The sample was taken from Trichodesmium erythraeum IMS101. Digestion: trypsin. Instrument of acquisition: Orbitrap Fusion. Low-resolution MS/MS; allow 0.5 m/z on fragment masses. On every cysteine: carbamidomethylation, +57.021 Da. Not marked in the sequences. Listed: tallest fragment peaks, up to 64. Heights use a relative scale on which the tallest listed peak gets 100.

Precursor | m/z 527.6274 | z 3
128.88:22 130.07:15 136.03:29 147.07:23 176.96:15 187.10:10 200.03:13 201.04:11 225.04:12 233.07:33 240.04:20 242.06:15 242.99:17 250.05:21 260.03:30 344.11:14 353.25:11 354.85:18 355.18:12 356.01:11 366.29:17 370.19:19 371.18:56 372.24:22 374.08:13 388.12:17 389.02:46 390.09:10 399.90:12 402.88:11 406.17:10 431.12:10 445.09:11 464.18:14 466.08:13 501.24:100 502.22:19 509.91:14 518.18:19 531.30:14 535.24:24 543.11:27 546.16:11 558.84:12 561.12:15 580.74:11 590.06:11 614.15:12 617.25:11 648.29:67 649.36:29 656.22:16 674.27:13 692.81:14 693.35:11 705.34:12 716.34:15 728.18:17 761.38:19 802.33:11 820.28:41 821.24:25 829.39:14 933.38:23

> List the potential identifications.
NYKELGDLFIQLK
Match probability: 99%

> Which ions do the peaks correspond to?
imm(Y) at 136.03; y_1 at 147.07; y_2-H2O at 242.06; a_2 at 250.05; y_2 or b_2-H2O at 260.03; b_6²⁺ at 353.25; y_3-H2O at 370.19; y_3-NH3 at 371.18; y_3 at 388.12; b_3-NH3 at 389.02; b_3-NH3 iso1 at 390.09; b_3 at 406.17; y_4 at 501.24; y_4 iso1 at 502.22; b_4 at 535.24; y_5 or b_5 at 648.29; b_6 at 705.34; y_6 at 761.38; b_7-H2O at 802.33; b_7 at 820.28; b_7 iso1 at 821.24; b_8 or y_8 at 933.38

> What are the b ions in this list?
b3, b4, b6 and b7.